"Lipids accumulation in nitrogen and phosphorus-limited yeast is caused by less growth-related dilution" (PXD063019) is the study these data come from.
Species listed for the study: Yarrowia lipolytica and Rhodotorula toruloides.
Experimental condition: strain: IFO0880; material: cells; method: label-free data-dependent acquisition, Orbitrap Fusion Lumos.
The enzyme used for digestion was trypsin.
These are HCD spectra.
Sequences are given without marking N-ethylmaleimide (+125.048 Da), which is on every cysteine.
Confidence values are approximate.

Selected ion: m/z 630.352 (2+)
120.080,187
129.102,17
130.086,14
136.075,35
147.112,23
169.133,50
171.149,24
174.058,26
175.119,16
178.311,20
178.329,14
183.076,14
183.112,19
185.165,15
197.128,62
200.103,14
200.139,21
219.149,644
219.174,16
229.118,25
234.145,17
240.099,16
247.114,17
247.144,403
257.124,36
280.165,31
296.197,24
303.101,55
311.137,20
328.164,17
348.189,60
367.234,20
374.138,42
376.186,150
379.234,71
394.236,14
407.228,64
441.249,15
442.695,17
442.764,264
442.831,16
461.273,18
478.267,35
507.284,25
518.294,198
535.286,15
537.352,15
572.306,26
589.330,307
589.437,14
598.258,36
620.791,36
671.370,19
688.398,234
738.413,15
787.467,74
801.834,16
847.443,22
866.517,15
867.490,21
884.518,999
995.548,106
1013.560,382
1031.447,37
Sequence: FVEPVVAGLNSK
Confidence: firm, 99%
Elemental formula: C58H94N14O17; Share of listed intensity explained: 83%; Backbone bonds with an ion: 10 of 11; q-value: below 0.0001; Peptide ends: one end was not made by the enzyme
Labelled peaks:
120.080,187 imm. F
129.102,17 y(1)-H2O+
130.086,14 y(1)-NH3+
136.075,35 none
147.112,23 y(1)+
169.133,50 PV-CO internal
171.149,24 none
174.058,26 none
175.119,16 none
178.311,20 none
178.329,14 none
183.076,14 none
183.112,19 none
185.165,15 none
197.128,62 PV internal
200.103,14 none
200.139,21 none
219.149,644 a(2)+
219.174,16 none
229.118,25 VE internal
234.145,17 y(2)+
240.099,16 none
247.114,17 none
247.144,403 b(2)+
257.124,36 none
280.165,31 none
296.197,24 PVV internal
303.101,55 none
311.137,20 none
328.164,17 none
348.189,60 y(3)+
367.234,20 PVVA internal
374.138,42 none
376.186,150 b(3)+
379.234,71 none
394.236,14 y(8)++
407.228,64 none
441.249,15 none
442.695,17 none
442.764,264 y(9)++
442.831,16 none
461.273,18 y(4)+
478.267,35 none
507.284,25 y(10)++
518.294,198 y(5)+
535.286,15 none
537.352,15 none
572.306,26 b(5)+
589.330,307 y(6)+
589.437,14 none
598.258,36 none
620.791,36 none
671.370,19 b(6)+
688.398,234 y(7)+
738.413,15 none
787.467,74 y(8)+
801.834,16 none
847.443,22 none
866.517,15 y(9)-H2O+
867.490,21 y(9)-NH3+
884.518,999 y(9)+
995.548,106 y(10)-H2O+
1013.560,382 y(10)+
1031.447,37 none